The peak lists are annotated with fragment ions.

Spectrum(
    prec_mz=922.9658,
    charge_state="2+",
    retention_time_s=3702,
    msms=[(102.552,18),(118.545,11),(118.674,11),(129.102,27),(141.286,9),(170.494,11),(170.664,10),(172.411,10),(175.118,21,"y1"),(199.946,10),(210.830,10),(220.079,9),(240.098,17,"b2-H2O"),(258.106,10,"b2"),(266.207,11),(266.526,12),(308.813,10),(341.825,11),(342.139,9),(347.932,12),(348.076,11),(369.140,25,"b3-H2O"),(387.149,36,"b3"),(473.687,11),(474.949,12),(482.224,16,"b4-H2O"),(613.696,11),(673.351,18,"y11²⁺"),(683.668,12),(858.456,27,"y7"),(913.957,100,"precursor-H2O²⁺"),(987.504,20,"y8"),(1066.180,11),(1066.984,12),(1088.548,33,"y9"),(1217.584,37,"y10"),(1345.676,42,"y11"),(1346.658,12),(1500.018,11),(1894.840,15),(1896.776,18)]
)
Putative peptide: EQEIKETEAELQLER (confident, 99%)
Mods: none | Elemental formula: C77H129N21O31 | Precursor mass error: +0.4 ppm | Cleavages seen: 8 of 14 | Order taken from the database: E1-Q2, A9-E14

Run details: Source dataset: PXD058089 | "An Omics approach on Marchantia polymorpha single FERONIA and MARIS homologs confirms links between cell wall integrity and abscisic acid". Sampled organism(s): Marchantia polymorpha. Experimental condition: run type: fraction series; material: thallus with rhizoids; pooled conditions: Tak-1, Tak-2, Mpfer-1, Mpmri-1; extract: strong cation exchange fractionation; fraction: SCX fraction 6. Cleaved with trypsin. For these measurements the instrument was Q Exactive Plus and fragmentation was done by HCD.